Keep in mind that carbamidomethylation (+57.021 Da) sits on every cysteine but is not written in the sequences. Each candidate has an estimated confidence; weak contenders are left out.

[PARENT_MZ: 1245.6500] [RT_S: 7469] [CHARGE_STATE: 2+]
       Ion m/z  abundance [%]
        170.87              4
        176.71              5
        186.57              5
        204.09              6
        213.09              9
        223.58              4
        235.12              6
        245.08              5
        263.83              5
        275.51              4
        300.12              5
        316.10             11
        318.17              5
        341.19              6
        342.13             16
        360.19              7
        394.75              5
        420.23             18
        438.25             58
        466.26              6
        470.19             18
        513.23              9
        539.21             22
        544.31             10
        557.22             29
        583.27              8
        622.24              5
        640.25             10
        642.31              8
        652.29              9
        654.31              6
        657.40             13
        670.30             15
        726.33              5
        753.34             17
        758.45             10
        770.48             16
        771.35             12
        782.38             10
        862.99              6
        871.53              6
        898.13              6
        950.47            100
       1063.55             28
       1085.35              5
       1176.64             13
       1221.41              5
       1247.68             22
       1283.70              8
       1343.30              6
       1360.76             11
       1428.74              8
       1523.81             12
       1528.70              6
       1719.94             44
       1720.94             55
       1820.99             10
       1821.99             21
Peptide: SPDEGAITPVYLALLPAGATDPHGK
How sure: 0.99
Next best: nothing close
Modified residues: none
Chemical formula: C112H176N28O36
Calculated monoisotopic mass: 2489.2802 Da
Error: +2.1 ppm
Cleavages seen: 13 of 24
From protein: carbonyl reductase (NADPH) (cbr1, A0A1L2DSA5)
Position in protein: 241-265
Interpreted peaks: 213.09 -> int. PD, 235.12 -> int. PH, 245.08 -> int. DE, 300.12 -> b3, 341.19 -> y3, 342.13 -> int. PDE, 360.19 -> int. PVY, 420.23 -> y4-H2O, 438.25 -> y4, 470.19 -> int. PDEGA, 513.23 -> int. PAGATD, 539.21 -> b6-H2O, 544.31 -> int. PVYLA, 557.22 -> b6, 583.27 -> int. PDEGAI, 642.31 -> a7, 652.29 -> b7-H2O, 657.40 -> int. PVYLAL, 670.30 -> b7, 753.34 -> b8-H2O, 771.35 -> b8, 782.38 -> y8, 950.47 -> y10, 1063.55 -> y11, 1176.64 -> y12, 1247.68 -> y13, 1360.76 -> y14, 1523.81 -> y15, 1719.94 -> y17, 1720.94 -> y17 iso1, 1820.99 -> y18, 1821.99 -> y18 iso1

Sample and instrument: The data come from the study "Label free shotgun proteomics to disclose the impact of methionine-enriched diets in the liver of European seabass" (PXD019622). Sample origin: Dicentrarchus labrax. Protein digestion was performed with trypsin. Spectra were acquired on Q Exactive.